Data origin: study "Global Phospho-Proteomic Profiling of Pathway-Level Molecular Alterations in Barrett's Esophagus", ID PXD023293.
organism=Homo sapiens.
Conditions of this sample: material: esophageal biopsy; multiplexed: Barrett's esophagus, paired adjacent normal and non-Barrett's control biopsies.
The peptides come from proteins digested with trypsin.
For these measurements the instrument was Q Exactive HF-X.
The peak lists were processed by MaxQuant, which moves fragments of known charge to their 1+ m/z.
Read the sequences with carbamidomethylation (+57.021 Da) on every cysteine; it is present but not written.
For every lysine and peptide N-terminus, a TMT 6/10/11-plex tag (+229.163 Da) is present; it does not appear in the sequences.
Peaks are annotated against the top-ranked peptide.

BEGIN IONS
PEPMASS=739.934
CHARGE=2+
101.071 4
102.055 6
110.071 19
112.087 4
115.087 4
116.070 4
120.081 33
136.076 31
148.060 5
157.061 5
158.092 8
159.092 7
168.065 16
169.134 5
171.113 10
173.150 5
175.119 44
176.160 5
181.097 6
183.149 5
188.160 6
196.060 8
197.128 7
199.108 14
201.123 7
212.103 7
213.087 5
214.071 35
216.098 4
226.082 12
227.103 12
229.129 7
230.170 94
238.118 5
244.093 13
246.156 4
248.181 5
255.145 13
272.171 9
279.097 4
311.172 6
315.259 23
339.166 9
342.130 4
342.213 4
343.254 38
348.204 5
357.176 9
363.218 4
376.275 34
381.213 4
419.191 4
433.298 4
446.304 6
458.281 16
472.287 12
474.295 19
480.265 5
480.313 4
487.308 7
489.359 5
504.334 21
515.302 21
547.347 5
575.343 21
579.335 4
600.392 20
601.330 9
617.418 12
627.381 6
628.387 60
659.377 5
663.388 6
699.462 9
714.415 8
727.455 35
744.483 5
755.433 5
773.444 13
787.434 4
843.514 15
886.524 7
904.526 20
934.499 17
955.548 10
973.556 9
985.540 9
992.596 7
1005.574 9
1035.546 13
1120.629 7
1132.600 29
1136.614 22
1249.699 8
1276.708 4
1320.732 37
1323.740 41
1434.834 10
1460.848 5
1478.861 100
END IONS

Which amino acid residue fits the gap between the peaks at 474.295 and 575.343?
The residue matching the gap of 101.048 is threonine (T), residue mass 101.048.

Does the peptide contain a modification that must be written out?
The answer is no.

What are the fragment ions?
112.09 R-NH3 immonium; 120.08 F immonium; 158.09 y(1)-NH3; 175.12 y(1); 229.13 y(2)-NH3; 230.17 tag ion; 246.16 y(2); 315.26 a(1); 342.21 y(3)-NH3; 343.25 b(1); 446.30 a(2); 474.30 b(2); 547.35 a(3); 575.34 b(3); 659.38 int PTLSFL; 755.43 b(5)-H2O; 773.44 b(5); 886.52 b(6); 904.53 y(8); 955.55 b(7)-H2O; 973.56 b(7); 1005.57 y(9); 1120.63 b(8); 1136.61 y(10); 1478.86 precursor

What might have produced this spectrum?
1. LMTPTLSFLAR [99%]